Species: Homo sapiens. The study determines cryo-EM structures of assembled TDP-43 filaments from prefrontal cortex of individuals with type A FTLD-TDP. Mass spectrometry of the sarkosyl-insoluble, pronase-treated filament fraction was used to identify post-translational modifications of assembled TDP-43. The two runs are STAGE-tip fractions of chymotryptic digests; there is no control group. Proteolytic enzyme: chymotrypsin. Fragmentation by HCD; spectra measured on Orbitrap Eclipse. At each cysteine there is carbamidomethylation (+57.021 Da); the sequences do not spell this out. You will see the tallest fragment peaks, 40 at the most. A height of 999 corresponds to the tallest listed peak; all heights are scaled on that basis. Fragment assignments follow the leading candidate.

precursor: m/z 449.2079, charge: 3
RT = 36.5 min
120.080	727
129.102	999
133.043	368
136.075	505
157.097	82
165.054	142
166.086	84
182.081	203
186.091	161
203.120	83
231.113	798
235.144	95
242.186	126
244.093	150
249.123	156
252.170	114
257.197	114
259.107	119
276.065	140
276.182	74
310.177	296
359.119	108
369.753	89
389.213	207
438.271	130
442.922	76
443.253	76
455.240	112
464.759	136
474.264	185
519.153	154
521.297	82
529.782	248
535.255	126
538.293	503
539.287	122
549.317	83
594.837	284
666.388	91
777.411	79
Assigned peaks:
| m/z | ion |
|---|---|
| 120.080 | imm F |
| 133.043 | imm C(cam) |
| 136.075 | imm Y |
| 182.081 | y1 |
| 249.123 | a2 |
| 259.107 | b2-H2O |
| 276.182 | y4^2+ |
| 310.177 | y2 |
| 359.119 | DQD internal |
| 389.213 | y6-NH3^2+ |
| 438.271 | y3 |
| 455.240 | y7^2+ |
| 519.153 | CDQD internal |
| 535.255 | y8^2+ |
| 666.388 | y5 |
| 777.411 | y6-NH3 |
Suggested sequence: EFCDQDLKKY
Confidence: near certain, 99%
Could also be: none close
Modifications: only the fixed ones
Molecular formula: C59H88N14O20S
Precursor mass error: -0.1 ppm
Intensity explained: 41%
Backbone bonds with an ion: 7 of 9
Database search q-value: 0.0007
Protein match: Cyclin-dependent kinase 5 (CDK5, Q00535)
Species: Homo sapiens
Precursor neutral mass: 1344.602 Da
Residues whose order the peaks leave open: E1-F2, D4-Q5